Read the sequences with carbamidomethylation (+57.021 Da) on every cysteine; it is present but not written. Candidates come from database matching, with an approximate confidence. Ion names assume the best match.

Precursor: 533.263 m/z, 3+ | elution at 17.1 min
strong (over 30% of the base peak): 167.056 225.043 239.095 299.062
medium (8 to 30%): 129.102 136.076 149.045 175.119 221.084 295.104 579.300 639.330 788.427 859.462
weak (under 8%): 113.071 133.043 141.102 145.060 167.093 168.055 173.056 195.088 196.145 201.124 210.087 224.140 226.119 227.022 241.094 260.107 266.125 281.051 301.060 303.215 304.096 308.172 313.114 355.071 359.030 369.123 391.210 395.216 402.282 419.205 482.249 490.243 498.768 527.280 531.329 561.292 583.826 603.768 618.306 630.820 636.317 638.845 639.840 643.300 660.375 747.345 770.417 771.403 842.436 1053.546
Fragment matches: 175.119 = y1 +R; 303.215 = y2 +K; 402.282 = y3 +V; 531.329 = y4 +E; 660.375 = y5 +E; 788.427 = y6 +Q; 859.462 = y7 +A; 498.768 = y8^2+ +H; 1053.546 = y9 +G; 527.280 = y9^2+; 583.826 = y10^2+ +L; 173.056 = b2 +DG; 304.096 = b3 +M; 770.417 = y6-H2O; 771.403 = y6-NH3; 842.436 = y7-NH3; 490.243 = y8-NH3^2+; 638.845 = y11-H2O^2+; 639.330 = y11-NH3^2+; 145.060 = a2; 266.125 = int GHA; 308.172 = int LGH
Potential peptides:
#1 DGMQLGHAQEEVKR | confident, 99%
Bonds covered: 12 of 13
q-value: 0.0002
Protein match: Uncharacterized protein (RRG08_050156, A0AAE1ADZ3)
Location: 170-183
Taxon: Elysia crispata
Neutral mass: 1596.767 Da

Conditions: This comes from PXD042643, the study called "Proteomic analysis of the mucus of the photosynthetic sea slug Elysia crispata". The biological material was derived from Elysia crispata. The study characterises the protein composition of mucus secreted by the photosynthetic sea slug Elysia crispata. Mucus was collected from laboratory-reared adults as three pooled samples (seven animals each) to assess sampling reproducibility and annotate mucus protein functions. The sample: material: mucus; time: adult. The proteins had been digested by trypsin. Precursors were fragmented using HCD; instrument: Q Exactive.